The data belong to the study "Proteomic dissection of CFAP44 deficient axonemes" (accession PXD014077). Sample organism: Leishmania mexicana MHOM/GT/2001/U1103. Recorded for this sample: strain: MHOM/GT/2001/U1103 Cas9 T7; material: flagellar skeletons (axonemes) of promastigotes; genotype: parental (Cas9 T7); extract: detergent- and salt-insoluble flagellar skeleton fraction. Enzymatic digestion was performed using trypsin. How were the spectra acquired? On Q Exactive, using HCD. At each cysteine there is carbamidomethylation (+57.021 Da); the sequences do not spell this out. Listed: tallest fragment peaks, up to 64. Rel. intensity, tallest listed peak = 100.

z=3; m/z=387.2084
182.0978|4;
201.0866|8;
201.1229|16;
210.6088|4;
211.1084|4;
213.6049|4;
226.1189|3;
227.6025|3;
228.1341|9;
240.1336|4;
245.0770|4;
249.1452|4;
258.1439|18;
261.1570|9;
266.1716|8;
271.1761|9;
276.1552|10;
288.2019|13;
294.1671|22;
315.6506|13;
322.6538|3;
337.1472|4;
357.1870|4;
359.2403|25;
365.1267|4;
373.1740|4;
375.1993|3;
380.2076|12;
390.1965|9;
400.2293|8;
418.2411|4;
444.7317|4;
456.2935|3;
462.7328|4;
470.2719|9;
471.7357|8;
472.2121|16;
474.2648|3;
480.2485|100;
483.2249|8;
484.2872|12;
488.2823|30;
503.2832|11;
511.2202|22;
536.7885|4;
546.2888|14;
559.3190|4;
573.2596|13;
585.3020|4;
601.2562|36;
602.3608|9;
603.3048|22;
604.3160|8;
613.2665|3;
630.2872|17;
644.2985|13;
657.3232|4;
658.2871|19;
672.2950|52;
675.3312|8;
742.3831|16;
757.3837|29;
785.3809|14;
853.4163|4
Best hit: SIAERDEAIR
Est. probability: 0.99
PTMs: none; Formula: C47H82N16O18; Calculated mass: 1158.5993 Da; Bond coverage: 8 of 9; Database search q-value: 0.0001; Source protein: Coiled-coil domain-containing protein 39 (LMXM_30_0230, E9B1H3); Species: Leishmania mexicana; Precursor neutral mass: 1158.603 Da
Assigned peaks: {"288.2019": "y2", "359.2403": "y3", "488.2823": "y4", "603.3048": "y5", "380.2076": "y6++", "444.7317": "y7++", "480.2485": "y8++", "536.7885": "y9++", "201.1229": "b2", "271.1761": "y2-NH3", "470.2719": "y4-H2O", "585.3020": "y5-H2O", "742.3831": "y6-NH3", "471.7357": "y8-NH3++", "357.1870": "internal AER", "472.2121": "internal AERD"}
Likely interfering peptide: RHCGFLNEK (3+), giving y2 276.1552, b2 294.1671, y3 390.1965, y4 503.2832, b4 511.2202, b5 658.2871